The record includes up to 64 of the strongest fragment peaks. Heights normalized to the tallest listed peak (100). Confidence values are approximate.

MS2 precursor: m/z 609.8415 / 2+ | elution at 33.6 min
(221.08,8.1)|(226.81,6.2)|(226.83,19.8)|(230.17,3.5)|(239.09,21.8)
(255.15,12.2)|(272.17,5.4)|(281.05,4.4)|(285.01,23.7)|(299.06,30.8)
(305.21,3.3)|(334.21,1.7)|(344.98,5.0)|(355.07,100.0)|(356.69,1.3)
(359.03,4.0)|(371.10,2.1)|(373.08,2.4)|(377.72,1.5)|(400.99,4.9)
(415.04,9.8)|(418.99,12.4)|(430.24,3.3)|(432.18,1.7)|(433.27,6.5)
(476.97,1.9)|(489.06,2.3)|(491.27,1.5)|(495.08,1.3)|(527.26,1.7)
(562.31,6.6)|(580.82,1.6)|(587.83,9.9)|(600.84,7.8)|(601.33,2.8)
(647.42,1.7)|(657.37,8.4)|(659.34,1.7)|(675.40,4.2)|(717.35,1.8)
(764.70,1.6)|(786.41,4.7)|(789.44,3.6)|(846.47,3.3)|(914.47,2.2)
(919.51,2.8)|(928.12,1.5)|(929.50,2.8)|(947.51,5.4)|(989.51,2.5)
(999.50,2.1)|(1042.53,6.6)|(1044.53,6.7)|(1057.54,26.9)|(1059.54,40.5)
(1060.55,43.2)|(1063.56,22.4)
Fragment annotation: {"y2": 272.17, "y4": 430.24, "y6": 657.37, "y7": 786.41, "b1": 433.27, "b2": 562.31, "b3": 675.40, "b4": 789.44, "b5": 846.47, "b6": 947.51, "y2-NH3": 255.15, "y5-NH3": 527.26, "b6-H2O": 929.50, "a6": 919.51, "precursor-H2O++": 600.84, "precursor-NH3++": 601.33, "cleaved tag": 305.21}
Peptide call: (tmtpro)-QELNGTPR
Assignment confidence: 0.99
Runners-up: none close
Calculated mass: 1217.6689 Da; Error: -0.4 ppm; Intensity explained: 16%; Measured neutral mass: 1217.668 Da; Stretches of unproven order: P7-R8

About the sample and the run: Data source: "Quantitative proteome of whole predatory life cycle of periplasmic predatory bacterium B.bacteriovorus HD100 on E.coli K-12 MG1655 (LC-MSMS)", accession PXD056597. The sample was prepared from Bdellovibrio bacteriovorus HD100. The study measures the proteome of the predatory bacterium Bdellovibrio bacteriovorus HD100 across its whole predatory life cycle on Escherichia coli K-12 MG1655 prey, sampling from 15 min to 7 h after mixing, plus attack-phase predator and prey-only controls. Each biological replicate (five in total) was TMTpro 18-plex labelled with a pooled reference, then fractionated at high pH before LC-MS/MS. Sample conditions: strain: HD100 and K-12 MG1655; material: cell pellet; genotype: wild type; medium: Ca/HEPES buffer. For digestion, trypsin was used. Acquisition instrument: Orbitrap Fusion Lumos.